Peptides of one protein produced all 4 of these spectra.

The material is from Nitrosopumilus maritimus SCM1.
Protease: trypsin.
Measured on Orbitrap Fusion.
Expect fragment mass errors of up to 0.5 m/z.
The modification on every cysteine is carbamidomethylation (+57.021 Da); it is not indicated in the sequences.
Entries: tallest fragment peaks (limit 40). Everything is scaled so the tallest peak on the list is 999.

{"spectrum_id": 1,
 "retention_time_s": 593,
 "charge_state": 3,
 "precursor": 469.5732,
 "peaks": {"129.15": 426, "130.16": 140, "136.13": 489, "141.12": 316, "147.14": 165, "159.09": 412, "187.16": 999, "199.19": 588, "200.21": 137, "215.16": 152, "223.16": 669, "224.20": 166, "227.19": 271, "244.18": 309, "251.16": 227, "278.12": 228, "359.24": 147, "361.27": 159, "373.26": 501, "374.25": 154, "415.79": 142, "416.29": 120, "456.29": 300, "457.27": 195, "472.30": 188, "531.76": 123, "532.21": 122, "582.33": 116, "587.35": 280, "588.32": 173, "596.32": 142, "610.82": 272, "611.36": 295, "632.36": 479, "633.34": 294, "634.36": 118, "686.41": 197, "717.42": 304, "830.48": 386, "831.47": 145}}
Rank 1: GEGGYLLNNKGER - almost certain
Ion assignments:
y3 361.27
y6 717.42
y6²⁺ 359.24
y7 830.48
y7²⁺ 415.79
y10²⁺ 582.33
y11²⁺ 610.82
b2 187.16
b3 244.18
a2 159.09
y8²⁺ or y4-NH3 472.30
Y immonium 136.13
y7+i 831.47

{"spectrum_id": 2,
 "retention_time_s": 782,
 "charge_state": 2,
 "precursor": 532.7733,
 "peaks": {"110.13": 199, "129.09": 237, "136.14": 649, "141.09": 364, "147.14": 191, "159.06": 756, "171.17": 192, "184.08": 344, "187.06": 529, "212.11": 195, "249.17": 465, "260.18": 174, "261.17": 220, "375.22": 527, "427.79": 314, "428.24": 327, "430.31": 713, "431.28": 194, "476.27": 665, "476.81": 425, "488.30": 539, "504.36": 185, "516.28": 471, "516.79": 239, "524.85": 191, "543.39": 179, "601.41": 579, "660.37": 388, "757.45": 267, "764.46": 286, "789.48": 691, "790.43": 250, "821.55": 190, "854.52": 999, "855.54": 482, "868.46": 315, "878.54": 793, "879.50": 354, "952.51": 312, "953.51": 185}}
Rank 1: GEGGYLLNNK - almost certain
Ion assignments:
y1 147.14
y2 261.17
y3 375.22
y4 488.30
y5 601.41
y6 764.46
y7 821.55
y8 878.54
y9²⁺ 504.36
b2 187.06
y1-H2O 129.09
a2 159.06
Y immonium 136.14
y8+i 879.50

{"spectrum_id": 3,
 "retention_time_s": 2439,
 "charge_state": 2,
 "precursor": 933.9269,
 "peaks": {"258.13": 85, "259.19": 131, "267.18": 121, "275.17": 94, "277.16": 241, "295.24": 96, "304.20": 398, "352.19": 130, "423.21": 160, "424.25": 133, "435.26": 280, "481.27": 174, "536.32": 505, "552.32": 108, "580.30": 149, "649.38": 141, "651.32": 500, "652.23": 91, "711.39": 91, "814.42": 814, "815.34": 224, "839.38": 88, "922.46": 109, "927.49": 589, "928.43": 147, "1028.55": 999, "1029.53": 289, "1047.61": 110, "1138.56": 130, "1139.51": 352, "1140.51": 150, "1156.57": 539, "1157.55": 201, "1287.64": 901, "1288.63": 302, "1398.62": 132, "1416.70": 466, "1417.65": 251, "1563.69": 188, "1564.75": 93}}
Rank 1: VGFFEMQTLYDTCQK - almost certain
Ion assignments:
y2 275.17
y3 435.26
y4 536.32
y5 651.32
y6 814.42
y7 927.49
y8 1028.55
y9 1156.57
y10 1287.64
y11 1416.70
y12 1563.69
b3 304.20
b5 580.30
b6 711.39
b7 839.38
y2-NH3 258.13
y9-H2O 1138.56
y9-NH3 1139.51
y11-H2O 1398.62
b8-H2O 922.46
a4 423.21
a5 552.32
y5+i 652.23
y6+i 815.34
y7+i 928.43
y8+i 1029.53
y9-NH3+i 1140.51
y9+i 1157.55
y10+i 1288.63
y11+i 1417.65
y12+i 1564.75

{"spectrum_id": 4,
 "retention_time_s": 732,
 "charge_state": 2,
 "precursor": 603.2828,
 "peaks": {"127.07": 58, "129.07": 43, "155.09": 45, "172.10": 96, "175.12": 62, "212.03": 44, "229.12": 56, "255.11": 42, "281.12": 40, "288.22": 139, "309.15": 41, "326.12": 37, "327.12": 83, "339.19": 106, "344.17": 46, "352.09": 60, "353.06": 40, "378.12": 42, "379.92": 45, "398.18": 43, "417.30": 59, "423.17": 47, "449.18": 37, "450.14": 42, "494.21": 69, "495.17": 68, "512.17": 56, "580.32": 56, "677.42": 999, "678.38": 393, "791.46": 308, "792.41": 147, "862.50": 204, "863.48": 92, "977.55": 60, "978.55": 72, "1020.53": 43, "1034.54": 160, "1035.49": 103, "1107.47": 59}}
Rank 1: GNGDANPYEIR - almost certain
Ion assignments:
y1 175.12
y2 288.22
y3 417.30
y4 580.32
y5 677.42
y5²⁺ 339.19
y6 791.46
y7 862.50
y8 977.55
y9 1034.54
b2 172.10
b3 229.12
b4 344.17
b2-NH3 155.09
b3-NH3 212.03
b4-H2O 326.12
b4-NH3 327.12
b5-NH3 398.18
b6-NH3 512.17
y5+i 678.38
y6+i 792.41
y7+i 863.48
y9+i 1035.49

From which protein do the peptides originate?
succinate dehydrogenase (Nmar_0258, A9A326).

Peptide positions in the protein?
VGFFEMQTLYDTCQK (135-149), GEGGYLLNNK (253-262), GEGGYLLNNKGER (253-265), GNGDANPYEIR (436-446).

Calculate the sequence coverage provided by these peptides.
7% of the protein: 39 of 570 residues.